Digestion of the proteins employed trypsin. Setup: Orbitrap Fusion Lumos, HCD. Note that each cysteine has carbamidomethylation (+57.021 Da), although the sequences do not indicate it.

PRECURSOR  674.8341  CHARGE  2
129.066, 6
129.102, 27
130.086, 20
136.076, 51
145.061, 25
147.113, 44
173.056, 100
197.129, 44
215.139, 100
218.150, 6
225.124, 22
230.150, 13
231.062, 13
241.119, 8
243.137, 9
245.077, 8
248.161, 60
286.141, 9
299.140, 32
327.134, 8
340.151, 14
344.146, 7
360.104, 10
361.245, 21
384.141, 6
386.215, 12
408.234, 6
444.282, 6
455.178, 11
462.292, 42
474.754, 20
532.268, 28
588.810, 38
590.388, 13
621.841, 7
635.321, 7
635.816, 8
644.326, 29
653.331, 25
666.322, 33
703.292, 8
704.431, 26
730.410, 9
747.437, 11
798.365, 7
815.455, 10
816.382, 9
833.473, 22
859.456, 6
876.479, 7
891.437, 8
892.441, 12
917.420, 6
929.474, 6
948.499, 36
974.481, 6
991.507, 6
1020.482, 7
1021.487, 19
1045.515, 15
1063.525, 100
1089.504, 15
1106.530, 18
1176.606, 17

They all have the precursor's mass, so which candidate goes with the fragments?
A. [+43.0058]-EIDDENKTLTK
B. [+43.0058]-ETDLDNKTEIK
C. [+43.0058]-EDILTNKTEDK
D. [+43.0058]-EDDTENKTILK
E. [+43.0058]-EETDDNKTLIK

Selected: A, [+43.0058]-EIDDENKTLTK. In terms of matched b and y ions, the counts are 15 for A, 4 for B, 6 for C, 4 for D and 4 for E.

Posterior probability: 90%
Peak labels:
| m/z | ion |
|---|---|
| 129.102 | y(1)-H2O |
| 130.086 | y(1)-NH3 |
| 145.061 | a(1) |
| 147.113 | y(1) |
| 173.056 | b(1) |
| 197.129 | int TL-H2O |
| 215.139 | int TL |
| 230.150 | y(2)-H2O |
| 231.062 | int DD |
| 245.077 | int DE |
| 248.161 | y(2) |
| 286.141 | b(2) |
| 344.146 | int IDD |
| 360.104 | int DDE |
| 361.245 | y(3) |
| 408.234 | y(7)-H2O²⁺ |
| 444.282 | y(4)-H2O |
| 462.292 | y(4) |
| 474.754 | y(8)²⁺ |
| 532.268 | y(9)²⁺ |
| 588.810 | y(10)²⁺ |
| 590.388 | y(5) |
| 666.322 | prec-NH3²⁺ |
| 704.431 | y(6) |
| 815.455 | y(7)-H2O |
| 833.473 | y(7) |
| 948.499 | y(8) |
| 1045.515 | y(9)-H2O |
| 1063.525 | y(9) |
| 1176.606 | y(10) |